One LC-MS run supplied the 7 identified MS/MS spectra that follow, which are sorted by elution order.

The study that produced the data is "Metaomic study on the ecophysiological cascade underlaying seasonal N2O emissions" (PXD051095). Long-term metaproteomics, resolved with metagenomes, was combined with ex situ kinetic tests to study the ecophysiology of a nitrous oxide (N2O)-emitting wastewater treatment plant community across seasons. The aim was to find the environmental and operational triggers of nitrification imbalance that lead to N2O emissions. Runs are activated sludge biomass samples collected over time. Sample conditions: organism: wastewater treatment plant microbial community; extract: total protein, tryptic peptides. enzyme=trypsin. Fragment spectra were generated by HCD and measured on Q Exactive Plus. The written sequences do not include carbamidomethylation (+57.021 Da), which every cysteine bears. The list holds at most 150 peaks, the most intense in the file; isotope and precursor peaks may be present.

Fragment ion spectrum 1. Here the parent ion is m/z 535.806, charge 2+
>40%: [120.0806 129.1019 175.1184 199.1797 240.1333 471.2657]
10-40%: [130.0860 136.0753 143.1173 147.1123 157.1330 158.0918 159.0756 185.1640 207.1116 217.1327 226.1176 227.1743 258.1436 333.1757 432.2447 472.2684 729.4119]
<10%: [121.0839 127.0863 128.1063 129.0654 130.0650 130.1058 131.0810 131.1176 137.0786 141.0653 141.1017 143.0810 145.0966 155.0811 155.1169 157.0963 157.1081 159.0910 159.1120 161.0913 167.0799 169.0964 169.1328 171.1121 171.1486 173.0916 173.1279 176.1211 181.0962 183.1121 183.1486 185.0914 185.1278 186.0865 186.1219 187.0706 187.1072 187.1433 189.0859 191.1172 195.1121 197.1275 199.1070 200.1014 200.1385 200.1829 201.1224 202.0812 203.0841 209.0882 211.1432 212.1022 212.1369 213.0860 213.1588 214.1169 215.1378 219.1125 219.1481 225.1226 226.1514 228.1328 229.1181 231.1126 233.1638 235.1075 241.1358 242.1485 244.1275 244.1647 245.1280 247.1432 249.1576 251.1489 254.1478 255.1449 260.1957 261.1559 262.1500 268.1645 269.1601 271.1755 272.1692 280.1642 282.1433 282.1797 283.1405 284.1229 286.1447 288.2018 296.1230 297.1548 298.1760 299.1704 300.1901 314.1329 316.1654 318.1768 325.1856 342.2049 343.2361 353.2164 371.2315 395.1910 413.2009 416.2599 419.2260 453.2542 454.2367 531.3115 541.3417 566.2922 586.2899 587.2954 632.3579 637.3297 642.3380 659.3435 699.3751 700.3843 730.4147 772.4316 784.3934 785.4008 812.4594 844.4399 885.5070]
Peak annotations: a2 131.0810 | b2-H2O 141.0653 | y1-H2O 157.1081 | y1-NH3 158.0918 | b2 159.0756 | y1 175.1184 | y1 M+1 176.1211 | AGA internal 200.1014 | PAG internal 226.1176 | b3-H2O 240.1333 | b3-H2O M+1 241.1358 | b3 258.1436 | SVL-H2O internal 282.1797 | DPA internal 284.1229 | PAGA internal 297.1548 | SVL internal 300.1901 | b4-H2O 353.2164 | b4 371.2315 | y5-NH3 454.2367 | y5 471.2657 | y5 M+1 472.2684 | y6 586.2899 | y6 M+1 587.2954 | y7 699.3751 | y7 M+1 700.3843 | y8 812.4594
Peptide: ASVLLDPAGAR selected as M+1
Certainty: 99%

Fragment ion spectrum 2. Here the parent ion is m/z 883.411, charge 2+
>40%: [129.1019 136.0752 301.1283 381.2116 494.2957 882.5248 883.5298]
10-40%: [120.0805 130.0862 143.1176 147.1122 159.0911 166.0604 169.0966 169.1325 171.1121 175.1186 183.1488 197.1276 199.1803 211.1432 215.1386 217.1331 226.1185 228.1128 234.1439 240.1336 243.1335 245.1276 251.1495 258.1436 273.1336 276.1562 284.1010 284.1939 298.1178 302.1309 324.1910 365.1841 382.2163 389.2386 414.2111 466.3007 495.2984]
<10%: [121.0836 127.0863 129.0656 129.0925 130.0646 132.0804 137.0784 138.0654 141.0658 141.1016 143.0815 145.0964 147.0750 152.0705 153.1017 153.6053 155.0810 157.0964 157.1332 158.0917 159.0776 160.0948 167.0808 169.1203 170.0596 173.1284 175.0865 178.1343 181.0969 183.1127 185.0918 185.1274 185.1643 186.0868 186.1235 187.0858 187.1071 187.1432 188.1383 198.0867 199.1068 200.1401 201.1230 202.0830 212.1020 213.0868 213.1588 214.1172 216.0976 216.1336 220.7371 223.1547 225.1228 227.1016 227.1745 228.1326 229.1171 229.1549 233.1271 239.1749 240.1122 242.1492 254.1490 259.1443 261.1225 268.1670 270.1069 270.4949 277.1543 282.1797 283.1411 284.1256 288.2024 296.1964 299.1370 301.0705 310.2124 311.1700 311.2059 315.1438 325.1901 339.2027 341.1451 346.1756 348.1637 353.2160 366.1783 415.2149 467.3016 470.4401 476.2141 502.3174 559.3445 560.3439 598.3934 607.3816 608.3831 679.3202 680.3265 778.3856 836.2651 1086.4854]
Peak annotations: y1-H2O 129.1019 | y1-NH3 130.0862 | Imm-Y 136.0752 | Imm-Y M+1 137.0784 | y1 147.1122 | Imm-W 159.0911 | Imm-W M+1 160.0948 | y2-H2O 216.1336 | y2 234.1439 | a2 273.1336 | b2 301.1283 | b2 M+1 302.1309 | y3 365.1841 | HLD internal 366.1783 | b3 414.2111 | b3 M+1 415.2149 | y4-NH3 476.2141 | y5 679.3202 | y5 M+1 680.3265 | y6 778.3856
Peptide: YHLDGWNTVWQMSK selected as M+1
Certainty: 99%

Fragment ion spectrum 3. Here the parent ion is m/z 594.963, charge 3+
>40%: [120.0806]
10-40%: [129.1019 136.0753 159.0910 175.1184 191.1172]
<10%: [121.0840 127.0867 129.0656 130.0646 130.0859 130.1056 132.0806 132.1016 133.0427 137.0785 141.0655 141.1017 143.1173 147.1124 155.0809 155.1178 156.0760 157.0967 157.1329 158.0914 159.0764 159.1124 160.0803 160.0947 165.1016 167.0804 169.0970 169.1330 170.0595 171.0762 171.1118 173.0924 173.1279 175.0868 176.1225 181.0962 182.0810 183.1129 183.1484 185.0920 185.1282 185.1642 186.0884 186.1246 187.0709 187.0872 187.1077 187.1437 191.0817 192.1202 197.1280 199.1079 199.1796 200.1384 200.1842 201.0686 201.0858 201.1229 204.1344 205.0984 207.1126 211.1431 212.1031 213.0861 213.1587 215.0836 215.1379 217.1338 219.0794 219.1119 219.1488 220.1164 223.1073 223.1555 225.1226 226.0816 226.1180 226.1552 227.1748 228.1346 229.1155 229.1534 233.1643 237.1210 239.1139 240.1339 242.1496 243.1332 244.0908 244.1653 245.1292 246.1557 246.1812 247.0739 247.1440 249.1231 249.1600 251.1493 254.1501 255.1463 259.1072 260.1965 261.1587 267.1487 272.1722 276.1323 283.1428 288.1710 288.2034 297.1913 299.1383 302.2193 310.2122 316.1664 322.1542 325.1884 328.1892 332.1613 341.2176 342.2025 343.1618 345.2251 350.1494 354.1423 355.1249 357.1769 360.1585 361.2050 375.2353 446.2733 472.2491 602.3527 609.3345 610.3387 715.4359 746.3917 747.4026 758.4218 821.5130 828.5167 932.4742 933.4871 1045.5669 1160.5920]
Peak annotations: Imm-F 120.0806 | Imm-F M+1 121.0840 | Imm-Y 136.0753 | Imm-Y M+1 137.0785 | VA-CO internal 143.1173 | y1-NH3 158.0914 | Imm-W 159.0910 | Imm-W M+1 160.0947 | VA internal 171.1118 | TV-CO internal 173.1279 | y1 175.1184 | y1 M+1 176.1225 | TV-H2O internal 183.1129 | a2 191.1172 | a2 M+1 192.1202 | TV internal 201.1229 | b2 219.1119 | b2 M+1 220.1164 | QD internal 244.0908 | y2 246.1557 | FQ internal 276.1323 | y3 345.2251 | QDL internal 357.1769 | y4 446.2733 | y5 609.3345 | y5 M+1 610.3387 | y6 746.3917 | y7 932.4742 | y8 1045.5669 | y9 1160.5920
Peptide: AFFQQDLWHYTVAR selected as M+1
Certainty: 98%

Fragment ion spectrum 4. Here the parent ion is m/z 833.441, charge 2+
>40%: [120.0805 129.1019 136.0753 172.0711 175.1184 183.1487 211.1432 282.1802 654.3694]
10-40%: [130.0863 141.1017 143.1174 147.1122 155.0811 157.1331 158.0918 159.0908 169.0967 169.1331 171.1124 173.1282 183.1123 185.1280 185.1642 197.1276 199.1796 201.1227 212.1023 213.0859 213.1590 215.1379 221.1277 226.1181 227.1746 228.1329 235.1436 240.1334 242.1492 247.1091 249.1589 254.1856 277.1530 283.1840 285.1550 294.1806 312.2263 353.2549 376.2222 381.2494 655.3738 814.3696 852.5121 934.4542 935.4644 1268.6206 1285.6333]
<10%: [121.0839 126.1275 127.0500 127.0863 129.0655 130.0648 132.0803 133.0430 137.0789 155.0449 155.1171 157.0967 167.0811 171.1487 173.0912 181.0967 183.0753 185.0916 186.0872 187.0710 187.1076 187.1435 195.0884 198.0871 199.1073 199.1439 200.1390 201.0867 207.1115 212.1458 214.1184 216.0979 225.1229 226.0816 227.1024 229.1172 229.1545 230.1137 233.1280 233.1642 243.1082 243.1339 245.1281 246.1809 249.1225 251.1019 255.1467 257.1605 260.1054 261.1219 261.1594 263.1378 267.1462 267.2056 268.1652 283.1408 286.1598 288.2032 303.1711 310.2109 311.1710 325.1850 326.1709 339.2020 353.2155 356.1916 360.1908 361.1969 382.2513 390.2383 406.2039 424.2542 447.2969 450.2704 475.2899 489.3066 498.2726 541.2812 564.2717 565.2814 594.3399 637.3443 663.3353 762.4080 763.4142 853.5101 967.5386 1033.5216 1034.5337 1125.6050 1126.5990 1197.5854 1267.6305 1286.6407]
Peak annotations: Imm-Y 136.0753 | Imm-Y M+1 137.0789 | b2-NH3 155.0449 | y1-NH3 158.0918 | b2 172.0711 | y1 175.1184 | a3 257.1605 | b3-H2O 267.1462 | b3 285.1550 | b3 M+1 286.1598 | y4 406.2039 | y6 564.2717 | y7 663.3353 | y8 762.4080 | y8 M+1 763.4142 | y10 934.4542 | y10 M+1 935.4644 | y11 1033.5216 | y11 M+1 1034.5337 | y13 1267.6305
Peptide: GNLIAYVGDVVGTGSSR selected as M+1
Certainty: 90%

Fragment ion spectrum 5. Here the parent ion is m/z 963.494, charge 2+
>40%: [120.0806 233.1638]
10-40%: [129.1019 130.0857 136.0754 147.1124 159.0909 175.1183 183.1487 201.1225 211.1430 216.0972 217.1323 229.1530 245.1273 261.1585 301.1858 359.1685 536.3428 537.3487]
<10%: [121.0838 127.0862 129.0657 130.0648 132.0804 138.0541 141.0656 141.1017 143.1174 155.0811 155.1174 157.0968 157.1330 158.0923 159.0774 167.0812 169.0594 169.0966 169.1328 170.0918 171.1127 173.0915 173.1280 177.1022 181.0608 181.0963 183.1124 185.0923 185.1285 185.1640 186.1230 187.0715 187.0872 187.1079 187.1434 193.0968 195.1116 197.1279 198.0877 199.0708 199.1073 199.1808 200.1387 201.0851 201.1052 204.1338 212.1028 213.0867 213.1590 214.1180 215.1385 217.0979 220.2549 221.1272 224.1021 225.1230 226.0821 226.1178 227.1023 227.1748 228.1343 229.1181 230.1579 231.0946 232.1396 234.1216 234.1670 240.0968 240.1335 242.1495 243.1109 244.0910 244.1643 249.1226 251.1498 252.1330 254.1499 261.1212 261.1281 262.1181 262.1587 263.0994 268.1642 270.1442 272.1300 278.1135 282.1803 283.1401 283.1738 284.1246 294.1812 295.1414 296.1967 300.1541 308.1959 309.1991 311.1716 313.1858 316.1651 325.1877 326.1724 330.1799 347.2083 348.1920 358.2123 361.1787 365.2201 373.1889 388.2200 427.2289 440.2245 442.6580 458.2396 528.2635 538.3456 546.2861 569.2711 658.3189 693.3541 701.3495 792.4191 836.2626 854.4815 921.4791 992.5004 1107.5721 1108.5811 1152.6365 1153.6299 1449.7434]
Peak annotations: Imm-F 120.0806 | Imm-F M+1 121.0838 | y1-H2O 129.1019 | y1-NH3 130.0857 | y1 147.1124 | y2-H2O 186.1230 | y2-NH3 187.1079 | y2 204.1338 | a2 233.1638 | a2 M+1 234.1670 | b2 261.1585 | y3-H2O 283.1738 | VAE internal 300.1541 | y3 301.1858 | b3-H2O 330.1799 | b3 348.1920 | PFN internal 359.1685 | QPF internal 373.1889 | y4 388.2200 | y5-H2O 427.2289 | b4-H2O 458.2396 | y6 546.2861 | PFNVAE internal 658.3189 | y7 693.3541 | y8 792.4191 | y10 992.5004 | y14 1449.7434
Peptide: FLSQPFNVAEVFTGSPGK selected as M+1
Certainty: 99%

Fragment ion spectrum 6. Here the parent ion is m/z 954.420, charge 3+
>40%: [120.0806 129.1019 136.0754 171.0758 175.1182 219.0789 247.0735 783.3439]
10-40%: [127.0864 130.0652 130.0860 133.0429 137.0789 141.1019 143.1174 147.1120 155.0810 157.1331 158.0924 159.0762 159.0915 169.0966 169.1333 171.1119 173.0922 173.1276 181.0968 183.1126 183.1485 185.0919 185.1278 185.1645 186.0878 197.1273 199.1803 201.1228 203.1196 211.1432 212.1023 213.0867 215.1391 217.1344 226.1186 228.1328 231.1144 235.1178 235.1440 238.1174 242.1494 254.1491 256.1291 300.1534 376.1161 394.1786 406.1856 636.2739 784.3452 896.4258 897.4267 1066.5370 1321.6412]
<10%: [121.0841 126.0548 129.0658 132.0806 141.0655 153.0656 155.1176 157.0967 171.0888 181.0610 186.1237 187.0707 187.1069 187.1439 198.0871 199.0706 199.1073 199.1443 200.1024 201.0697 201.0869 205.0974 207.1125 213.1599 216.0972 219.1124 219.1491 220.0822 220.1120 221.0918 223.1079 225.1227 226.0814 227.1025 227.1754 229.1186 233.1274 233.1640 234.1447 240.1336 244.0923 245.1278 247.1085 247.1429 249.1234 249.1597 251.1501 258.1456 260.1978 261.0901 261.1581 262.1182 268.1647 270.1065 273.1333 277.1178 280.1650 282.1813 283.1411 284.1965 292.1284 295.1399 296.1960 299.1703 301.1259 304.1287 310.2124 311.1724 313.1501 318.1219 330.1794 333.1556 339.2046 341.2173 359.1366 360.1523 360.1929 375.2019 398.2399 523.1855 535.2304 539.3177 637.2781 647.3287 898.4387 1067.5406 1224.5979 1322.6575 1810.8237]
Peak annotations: Imm-F 120.0806 | Imm-F M+1 121.0841 | Imm-C(cam) 133.0429 | Imm-Y 136.0754 | Imm-Y M+1 137.0789 | y1-NH3 158.0924 | y1 175.1182 | GTG-H2O internal 198.0871 | GTG internal 216.0972 | a2 219.0789 | a2 M+1 220.0822 | PGT-H2O internal 238.1174 | b2 247.0735 | PGT internal 256.1291 | GLL internal 284.1965 | PGTG internal 313.1501 | y2-NH3 318.1219 | PTC internal 359.1366 | FVQ internal 375.2019 | b3 376.1161 | y3 406.1856 | b4 523.1855 | y4 535.2304 | PGTGLL internal 539.3177 | y5 636.2739 | y5 M+1 637.2781 | y6 783.3439 | y6 M+1 784.3452 | y7 896.4258 | y7 M+1 897.4267 | y9 1066.5370 | y9 M+1 1067.5406 | y11 1224.5979 | y12 1321.6412 | y16 1810.8237
Peptide: DMEFVQYHPTCMPGTGLLFTEACR selected as M+1
Certainty: 85%
Other possibilities: DMEFVQ(deam)YHPTCMPGTGLLFTEACR (5%)
The extra dalton could be deamidation or an isotope peak.

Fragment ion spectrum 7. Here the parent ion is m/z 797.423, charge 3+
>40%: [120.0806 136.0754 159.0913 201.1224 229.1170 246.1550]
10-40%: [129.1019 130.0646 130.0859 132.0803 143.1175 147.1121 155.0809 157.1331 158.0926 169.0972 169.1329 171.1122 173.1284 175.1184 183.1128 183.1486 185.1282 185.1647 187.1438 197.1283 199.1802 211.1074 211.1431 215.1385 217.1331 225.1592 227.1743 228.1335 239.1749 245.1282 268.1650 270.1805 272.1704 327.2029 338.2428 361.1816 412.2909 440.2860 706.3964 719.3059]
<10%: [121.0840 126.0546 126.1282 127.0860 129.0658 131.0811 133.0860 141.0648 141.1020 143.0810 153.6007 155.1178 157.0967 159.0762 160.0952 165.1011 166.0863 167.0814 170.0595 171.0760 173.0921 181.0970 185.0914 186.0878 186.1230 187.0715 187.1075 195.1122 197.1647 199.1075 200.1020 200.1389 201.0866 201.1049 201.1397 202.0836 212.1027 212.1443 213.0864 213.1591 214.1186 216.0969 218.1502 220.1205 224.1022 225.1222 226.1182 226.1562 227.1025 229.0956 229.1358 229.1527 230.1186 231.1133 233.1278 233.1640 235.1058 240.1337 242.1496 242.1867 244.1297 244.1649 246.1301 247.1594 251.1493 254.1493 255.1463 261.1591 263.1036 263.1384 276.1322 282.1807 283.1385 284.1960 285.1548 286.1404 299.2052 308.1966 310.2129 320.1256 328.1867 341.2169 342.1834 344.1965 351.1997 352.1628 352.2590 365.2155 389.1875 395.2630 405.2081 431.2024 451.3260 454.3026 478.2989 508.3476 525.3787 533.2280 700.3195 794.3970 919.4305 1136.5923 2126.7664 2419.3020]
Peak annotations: a2 143.1175 | y1-NH3 158.0926 | Imm-W 159.0913 | Imm-W M+1 160.0952 | b2 171.1122 | y1 175.1184 | y3(2+) 181.0970 | a3 242.1867 | y2 246.1550 | y2 M+1 247.1594 | b3 270.1805 | GIL internal 284.1960 | a4 299.2052 | LPP internal 308.1966 | b4 327.2029 | y3 361.1816 | LPPG internal 365.2155 | a5 412.2909 | b5 440.2860 | y5 533.2280 | y6 719.3059 | y8 919.4305
Peptide: GIVGILPPLPPGCLSTVWGDDAR
Certainty: 85%
Other possibilities: anything else (15%)